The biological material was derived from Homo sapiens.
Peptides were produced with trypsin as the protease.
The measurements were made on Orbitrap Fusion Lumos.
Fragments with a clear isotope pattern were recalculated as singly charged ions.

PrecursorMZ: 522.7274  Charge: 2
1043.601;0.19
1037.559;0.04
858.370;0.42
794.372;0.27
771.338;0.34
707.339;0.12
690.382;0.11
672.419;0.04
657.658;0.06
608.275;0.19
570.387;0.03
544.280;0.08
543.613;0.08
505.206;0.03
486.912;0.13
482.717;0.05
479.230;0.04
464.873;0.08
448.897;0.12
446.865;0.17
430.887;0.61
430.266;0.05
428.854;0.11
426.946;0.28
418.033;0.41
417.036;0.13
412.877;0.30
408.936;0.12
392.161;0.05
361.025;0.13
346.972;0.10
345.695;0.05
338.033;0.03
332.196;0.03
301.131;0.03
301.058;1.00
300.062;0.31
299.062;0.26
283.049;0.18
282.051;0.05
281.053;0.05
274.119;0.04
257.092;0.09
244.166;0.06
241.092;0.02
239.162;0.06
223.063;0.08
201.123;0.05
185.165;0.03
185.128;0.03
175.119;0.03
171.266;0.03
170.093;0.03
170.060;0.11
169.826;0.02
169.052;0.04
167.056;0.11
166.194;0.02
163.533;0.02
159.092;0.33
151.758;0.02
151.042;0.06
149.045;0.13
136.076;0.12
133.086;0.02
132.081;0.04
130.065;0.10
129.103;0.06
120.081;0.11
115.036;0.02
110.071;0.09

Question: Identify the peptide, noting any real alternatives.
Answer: WSYEM[Oxidation]FR[Label:13C(6)15N(4)]
ID confidence: 0.99

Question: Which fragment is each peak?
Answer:
120.081: imm. F
136.076: imm. Y
159.092: imm. W
185.128: y1
274.119: b2
332.196: y2
479.230: y3
544.280: y4-64
608.275: y4
707.339: y5-64
771.338: y5
794.372: y6-64
858.370: y6

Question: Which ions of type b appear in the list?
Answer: b2.

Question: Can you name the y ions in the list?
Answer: y1, y2, y3, y4, y5 and y6.